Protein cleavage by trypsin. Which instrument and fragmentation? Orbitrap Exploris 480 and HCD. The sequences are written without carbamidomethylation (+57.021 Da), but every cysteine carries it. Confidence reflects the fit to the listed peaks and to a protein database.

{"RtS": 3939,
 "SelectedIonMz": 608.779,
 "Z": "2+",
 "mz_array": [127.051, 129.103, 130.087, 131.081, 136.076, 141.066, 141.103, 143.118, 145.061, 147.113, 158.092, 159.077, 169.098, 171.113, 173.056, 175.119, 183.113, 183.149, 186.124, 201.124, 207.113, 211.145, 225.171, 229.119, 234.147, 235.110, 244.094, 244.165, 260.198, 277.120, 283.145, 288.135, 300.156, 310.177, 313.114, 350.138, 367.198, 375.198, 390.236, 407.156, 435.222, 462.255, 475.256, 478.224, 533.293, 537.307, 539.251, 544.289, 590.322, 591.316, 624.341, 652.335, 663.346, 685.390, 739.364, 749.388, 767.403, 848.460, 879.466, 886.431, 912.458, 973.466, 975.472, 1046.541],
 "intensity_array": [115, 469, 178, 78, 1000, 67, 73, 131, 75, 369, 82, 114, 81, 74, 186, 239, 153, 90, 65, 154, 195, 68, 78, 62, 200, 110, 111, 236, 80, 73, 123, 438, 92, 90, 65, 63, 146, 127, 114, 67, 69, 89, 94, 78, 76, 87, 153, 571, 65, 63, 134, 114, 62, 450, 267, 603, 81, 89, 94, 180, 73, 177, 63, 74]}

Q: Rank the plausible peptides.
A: GDASFDSFGVSK
Certainty: very high, 99%

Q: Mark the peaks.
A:
129.103 y_1-H2O
130.087 y_1-NH3
145.061 a_2
147.113 y_1
173.056 b_2
234.147 y_2
244.094 b_3
313.114 b_4-H2O
350.138 int(SFD)
390.236 y_4
407.156 int(DSFG)
537.307 y_5
624.341 y_6
739.364 y_7
886.431 y_8
973.466 y_9
Looks chimeric with: GTFYPLTGM[Oxidation]SK [z=2] - b_2 159.077, y_5 539.251, y_6 652.335, y_7 749.388, y_8 912.458